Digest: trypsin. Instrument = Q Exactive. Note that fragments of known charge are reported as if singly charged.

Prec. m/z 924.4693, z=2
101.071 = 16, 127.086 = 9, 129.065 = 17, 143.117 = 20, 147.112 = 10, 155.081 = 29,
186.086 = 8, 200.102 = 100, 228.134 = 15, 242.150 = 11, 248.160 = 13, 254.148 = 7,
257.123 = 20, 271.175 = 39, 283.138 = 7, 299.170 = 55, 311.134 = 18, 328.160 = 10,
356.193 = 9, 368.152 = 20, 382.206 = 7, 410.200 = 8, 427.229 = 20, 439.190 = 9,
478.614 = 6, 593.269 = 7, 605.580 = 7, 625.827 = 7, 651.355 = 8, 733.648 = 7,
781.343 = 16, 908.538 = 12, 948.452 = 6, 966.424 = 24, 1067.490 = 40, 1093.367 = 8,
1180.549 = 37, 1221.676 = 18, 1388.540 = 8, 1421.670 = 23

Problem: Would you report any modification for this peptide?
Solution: Nope.

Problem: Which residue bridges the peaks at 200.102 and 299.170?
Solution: The gap equals 99.068 and corresponds to valine (V), which has a residue mass of 99.068.

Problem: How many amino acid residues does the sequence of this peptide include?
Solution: It contains 19 residues.

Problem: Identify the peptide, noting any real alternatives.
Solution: GAAVQGAILTGQSTSEETK
Estimated probability: 0.99

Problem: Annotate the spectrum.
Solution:
ion	m/z
a2	101.071
b2	129.065
y1	147.112
QG internal	186.086
b3	200.102
VQ internal	228.134
AAV internal	242.150
y2	248.160
QGA internal	257.123
a4	271.175
b4	299.170
AVQG internal	356.193
b5-NH3	410.200
b5	427.229
y5	593.269
b8-NH3	651.355
y7	781.343
y9	966.424
y10	1067.490
y11	1180.549